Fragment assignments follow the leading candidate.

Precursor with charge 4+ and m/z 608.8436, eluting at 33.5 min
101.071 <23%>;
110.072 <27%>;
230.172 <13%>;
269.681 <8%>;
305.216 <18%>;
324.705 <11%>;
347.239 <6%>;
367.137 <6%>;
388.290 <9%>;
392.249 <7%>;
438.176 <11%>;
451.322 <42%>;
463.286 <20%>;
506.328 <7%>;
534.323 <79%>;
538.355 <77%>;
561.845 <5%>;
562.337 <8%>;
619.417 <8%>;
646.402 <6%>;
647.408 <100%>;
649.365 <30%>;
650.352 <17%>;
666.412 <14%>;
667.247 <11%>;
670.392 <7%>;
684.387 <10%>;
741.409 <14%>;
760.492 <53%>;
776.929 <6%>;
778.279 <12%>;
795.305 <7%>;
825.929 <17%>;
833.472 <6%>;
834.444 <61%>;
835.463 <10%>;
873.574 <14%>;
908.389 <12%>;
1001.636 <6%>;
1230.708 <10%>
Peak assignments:
  451.322 y1
  538.355 y2
  269.681 y2^2+
  666.412 y3
  392.249 b1
  463.286 b2
  534.323 b3
  647.408 b4
  760.492 b5
  873.574 b6
  1001.636 b7
  1230.708 b9
  684.387 b10^2+
  741.409 b11^2+
  776.929 b12^2+
  834.444 b13^2+
  324.705 y3-H2O^2+
  825.929 b13-NH3^2+
  506.328 a3
  619.417 a4
  367.137 internal NDH
  438.176 internal DHNA
  101.071 immonium Q
  110.072 immonium H
  305.216 intact tag
Call: [+304.2071]-SAALLLQNDHNADVQSK[+304.2071] - high
Modified residues: a TMTpro tag on the N-terminus and a TMTpro tag on K17
Elemental formula: C92[13C]14H176N26[15N]4O34
Share of listed intensity explained: 80%
Backbone bonds with an ion: 15 of 16
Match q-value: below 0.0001
From protein: Ankyrin-2 (Ank2, Q8C8R3)
Protein positions: 207-223
Organism: Mus musculus
Residues whose order the peaks leave open: N8-D9

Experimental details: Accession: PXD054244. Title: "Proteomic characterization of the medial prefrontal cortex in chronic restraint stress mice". Sampled organism(s): Mus musculus. The proteins had been digested by trypsin. These spectra were measured on Orbitrap Fusion Lumos.